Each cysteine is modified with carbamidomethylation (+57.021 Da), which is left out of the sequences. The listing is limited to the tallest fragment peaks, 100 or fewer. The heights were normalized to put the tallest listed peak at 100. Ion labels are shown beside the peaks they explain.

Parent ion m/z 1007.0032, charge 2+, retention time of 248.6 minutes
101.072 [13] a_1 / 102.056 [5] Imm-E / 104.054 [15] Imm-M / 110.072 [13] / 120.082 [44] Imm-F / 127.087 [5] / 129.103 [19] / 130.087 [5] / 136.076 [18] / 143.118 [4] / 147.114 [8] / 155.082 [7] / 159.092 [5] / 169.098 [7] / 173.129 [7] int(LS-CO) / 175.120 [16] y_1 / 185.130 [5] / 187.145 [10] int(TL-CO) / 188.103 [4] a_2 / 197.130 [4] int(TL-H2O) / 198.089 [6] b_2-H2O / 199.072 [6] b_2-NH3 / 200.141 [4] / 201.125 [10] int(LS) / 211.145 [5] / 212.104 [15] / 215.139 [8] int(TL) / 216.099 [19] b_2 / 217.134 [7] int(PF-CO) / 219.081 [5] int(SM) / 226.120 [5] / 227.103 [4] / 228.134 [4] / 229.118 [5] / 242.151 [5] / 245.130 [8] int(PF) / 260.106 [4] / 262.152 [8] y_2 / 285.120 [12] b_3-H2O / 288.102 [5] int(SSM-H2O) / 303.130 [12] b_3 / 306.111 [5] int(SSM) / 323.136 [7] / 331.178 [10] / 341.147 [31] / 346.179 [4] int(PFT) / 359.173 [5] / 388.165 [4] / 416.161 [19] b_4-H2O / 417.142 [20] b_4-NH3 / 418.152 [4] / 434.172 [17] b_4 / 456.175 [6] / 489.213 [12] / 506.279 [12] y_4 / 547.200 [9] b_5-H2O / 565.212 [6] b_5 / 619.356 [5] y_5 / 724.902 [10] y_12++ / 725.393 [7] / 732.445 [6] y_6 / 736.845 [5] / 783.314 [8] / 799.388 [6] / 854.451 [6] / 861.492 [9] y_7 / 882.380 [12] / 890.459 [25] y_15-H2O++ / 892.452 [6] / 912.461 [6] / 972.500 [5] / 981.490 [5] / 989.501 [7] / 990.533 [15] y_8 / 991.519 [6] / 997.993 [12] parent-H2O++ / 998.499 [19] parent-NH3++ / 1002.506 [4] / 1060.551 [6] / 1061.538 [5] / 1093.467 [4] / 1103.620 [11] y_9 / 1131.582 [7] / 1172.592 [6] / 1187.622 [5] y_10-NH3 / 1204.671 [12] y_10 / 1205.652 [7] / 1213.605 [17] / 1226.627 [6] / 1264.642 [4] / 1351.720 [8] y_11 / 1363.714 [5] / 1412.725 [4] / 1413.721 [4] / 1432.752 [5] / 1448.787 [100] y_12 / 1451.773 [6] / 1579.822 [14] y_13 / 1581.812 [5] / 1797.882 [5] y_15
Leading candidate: QSSMMPFTLEELIMLSR, 99%
Modifications: none
Mass error: +6.8 ppm
Protein: Ubiquitin-protein ligase E3C (UBE3C, Q15386)
Residues: 531-547
Order taken from the database: Q1-S2, M14-L15

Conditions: The origin of the sample is Homo sapiens. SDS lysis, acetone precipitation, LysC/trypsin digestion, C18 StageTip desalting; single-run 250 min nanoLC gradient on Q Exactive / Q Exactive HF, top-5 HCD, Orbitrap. Cleaved with trypsin. Acquired with HCD fragmentation.